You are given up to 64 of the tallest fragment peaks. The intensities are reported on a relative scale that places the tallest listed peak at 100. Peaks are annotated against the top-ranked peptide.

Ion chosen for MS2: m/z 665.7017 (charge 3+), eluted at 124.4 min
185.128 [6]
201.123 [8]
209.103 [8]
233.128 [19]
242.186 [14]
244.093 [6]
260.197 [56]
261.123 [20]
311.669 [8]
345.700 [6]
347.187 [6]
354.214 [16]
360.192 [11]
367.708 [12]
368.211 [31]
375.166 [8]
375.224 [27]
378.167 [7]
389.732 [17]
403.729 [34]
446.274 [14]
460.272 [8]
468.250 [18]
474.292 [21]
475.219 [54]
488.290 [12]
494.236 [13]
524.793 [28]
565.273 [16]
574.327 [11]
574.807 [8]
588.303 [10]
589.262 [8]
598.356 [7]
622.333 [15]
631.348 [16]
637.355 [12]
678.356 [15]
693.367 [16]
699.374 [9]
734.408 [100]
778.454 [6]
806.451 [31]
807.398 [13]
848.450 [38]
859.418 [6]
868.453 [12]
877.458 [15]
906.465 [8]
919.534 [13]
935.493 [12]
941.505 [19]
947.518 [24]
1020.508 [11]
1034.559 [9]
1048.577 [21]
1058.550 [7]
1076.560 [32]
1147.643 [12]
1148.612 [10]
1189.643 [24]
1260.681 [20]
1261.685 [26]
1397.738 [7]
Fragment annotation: 260.197 -> y2 +LK, 375.224 -> y3 +D, 474.292 -> y4 +V, 637.355 -> y5 +Y, 734.408 -> y6 +P, 367.708 -> y6++, 848.450 -> y7 +N, 947.518 -> y8 +V, 1076.560 -> y9 +E, 1189.643 -> y10 +I, 1260.681 -> y11 +A, 1397.738 -> y12 +H, 699.374 -> y12++, 877.458 -> y15++ +ENL, 941.505 -> y16++ +K, 242.186 -> b2 +IK, 598.356 -> b5 +ENL, 368.211 -> b6++ +H, 806.451 -> b7 +A, 403.729 -> b7++, 919.534 -> b8 +I, 460.272 -> b8++, 1048.577 -> b9 +E, 524.793 -> b9++, 1147.643 -> b10 +V, 574.327 -> b10++, 1261.685 -> b11 +N, 631.348 -> b11++, 868.453 -> b15++, 1058.550 -> y9-H2O, 468.250 -> b4-NH3, 778.454 -> a7, 185.128 -> internal AI, 209.103 -> internal HA, 233.128 -> internal PY-CO, 244.093 -> internal EN, 261.123 -> internal PY, 360.192 -> internal PYV, 375.166 -> internal NPY, 378.167 -> internal YVD, 475.219 -> internal PYVD, 494.236 -> internal ENLH, 588.303 -> internal PYVDL
Proposed sequence: IKENLHAIEVNPYVDLK
Conf.: firm, 99%
Mods: none
Theoretical neutral mass: 1994.0837 Da
Intensity explained: 79%
Bond coverage: 13 of 16
Protein: Putative arsenical pump-driving ATPase (CT1945, Q46366)
Neutral mass: 1994.083 Da

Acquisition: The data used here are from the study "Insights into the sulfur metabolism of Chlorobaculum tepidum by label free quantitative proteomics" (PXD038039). The sample was prepared from Chlorobaculum tepidum TLS. Digestion protease: trypsin. Tandem mass spectra were obtained by HCD.